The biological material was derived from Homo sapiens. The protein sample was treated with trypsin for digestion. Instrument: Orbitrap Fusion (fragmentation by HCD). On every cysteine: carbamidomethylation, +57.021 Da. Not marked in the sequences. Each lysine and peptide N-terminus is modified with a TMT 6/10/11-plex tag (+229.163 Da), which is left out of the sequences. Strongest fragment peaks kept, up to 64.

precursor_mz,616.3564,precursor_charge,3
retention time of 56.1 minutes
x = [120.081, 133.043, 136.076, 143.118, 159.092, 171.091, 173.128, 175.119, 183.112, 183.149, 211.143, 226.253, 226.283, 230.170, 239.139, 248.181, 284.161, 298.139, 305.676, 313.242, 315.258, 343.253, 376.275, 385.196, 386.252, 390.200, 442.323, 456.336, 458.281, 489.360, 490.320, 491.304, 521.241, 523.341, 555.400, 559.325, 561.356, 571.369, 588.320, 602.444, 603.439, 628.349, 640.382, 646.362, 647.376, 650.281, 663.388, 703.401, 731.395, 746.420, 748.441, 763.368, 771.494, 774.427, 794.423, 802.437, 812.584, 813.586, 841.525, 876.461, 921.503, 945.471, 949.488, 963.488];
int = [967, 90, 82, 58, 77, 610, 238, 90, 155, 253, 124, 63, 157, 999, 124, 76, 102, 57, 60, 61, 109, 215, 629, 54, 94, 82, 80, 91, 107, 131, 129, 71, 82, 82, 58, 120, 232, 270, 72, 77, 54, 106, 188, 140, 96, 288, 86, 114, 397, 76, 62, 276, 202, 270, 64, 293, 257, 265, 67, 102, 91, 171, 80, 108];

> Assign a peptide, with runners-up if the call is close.
CMELISLPLANK
Estimated probability: 0.99
Alternatives: none in contention

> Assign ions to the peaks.
133.043,Imm-C(cam)
230.170,tag ion
376.275,y1
386.252,y5++
390.200,b1
490.320,y2
521.241,b2
561.356,y3
650.281,b3
763.368,b4
771.494,y5
876.461,b5
945.471,b6-H2O
963.488,b6

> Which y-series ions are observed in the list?
y1, y2, y3 and y5.

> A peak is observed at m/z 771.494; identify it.
At m/z 771.494: y5, corresponding to the last 5 residues (PLANK), charge 1+.

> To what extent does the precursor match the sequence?
Calculated m/z: 616.3560; error: +0.6 ppm.